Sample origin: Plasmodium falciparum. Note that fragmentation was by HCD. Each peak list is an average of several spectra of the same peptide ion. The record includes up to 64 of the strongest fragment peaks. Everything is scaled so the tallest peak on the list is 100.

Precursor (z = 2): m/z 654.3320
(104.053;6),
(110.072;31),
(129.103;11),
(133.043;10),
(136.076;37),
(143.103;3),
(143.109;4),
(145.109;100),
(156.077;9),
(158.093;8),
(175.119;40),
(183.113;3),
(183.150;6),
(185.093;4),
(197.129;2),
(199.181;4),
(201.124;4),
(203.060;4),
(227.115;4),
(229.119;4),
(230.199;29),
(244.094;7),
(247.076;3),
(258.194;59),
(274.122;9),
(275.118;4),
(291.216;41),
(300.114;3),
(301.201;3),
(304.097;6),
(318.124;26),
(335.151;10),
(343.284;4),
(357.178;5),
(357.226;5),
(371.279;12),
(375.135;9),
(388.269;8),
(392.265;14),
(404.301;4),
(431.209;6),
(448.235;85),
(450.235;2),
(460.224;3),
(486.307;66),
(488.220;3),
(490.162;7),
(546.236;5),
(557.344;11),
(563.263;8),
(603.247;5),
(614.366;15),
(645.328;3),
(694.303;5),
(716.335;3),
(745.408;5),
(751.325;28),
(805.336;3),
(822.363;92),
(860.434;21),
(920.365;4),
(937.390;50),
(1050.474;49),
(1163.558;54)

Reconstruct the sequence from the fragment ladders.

The neutral mass calculated from the precursor m/z 654.3320 and charge 2+ is 1306.649 Da.

y ladder as read from the C-terminus, with water plus a proton (19.018) as the base:
y1 175.119: +156.101 = R
y ion 335.151: +160.032 = a mass that would fit C + G
y ion 448.235: +113.084 = L/I
y ion 563.263: +115.028 = D
y ion 694.303: +131.040 = M
y ion 751.325: +57.022 = G
y ion 822.363: +71.038 = A
y ion 937.390: +115.027 = D
y ion 1050.474: +113.084 = L/I
Between the last y ion and the whole peptide (MH+): 257.18 = L/I with the terminal +144.10

From a start of one proton (1.007), the b ions read from the N-terminal end:
b1 258.194: +257.187 = L/I with the terminal +144.10
b2 371.279: +113.085 = L/I
b3 486.307: +115.028 = D
b4 557.344: +71.037 = A
b5 614.366: +57.022 = G
b6 745.408: +131.042 = M
b7 860.434: +115.026 = D
Last b -> MH+ - H2O (whole peptide): 429.21 = a gap, left open

Reading, N- to C-terminus: [iTRAQ4plex]-LLDAGMDL[gap 160.032]R (unresolved stretches are given as masses). I and L are not distinguished.

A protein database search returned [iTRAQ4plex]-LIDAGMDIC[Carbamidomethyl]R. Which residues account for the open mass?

C[Carbamidomethyl] weighs 160.031, for the gap of 160.032.
Whole peptide: calculated 1306.650 Da, measured 1306.649.

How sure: very strong
Fragment ions:
104.05 M immonium
133.04 C(cam) immonium
145.11 tag ion
158.09 y1-NH3
175.12 y1
201.12 int. ID-CO
229.12 int. ID
230.20 a1
244.09 int. DAG
247.08 int. MD
258.19 b1
274.12 int. IC[Carbamidomethyl]
304.10 int. GMD
318.12 y2-NH3
335.15 y2
343.28 a2
357.18 int. IDAG
371.28 b2
375.14 int. DAGM
431.21 y3-NH3
448.24 y3
486.31 b3
546.24 y4-NH3
557.34 b4
563.26 y4
614.37 b5
645.33 p-H2O++
694.30 y5
745.41 b6
751.33 y6
805.34 y7-NH3
822.36 y7
860.43 b7
920.37 y8-NH3
937.39 y8
1050.47 y9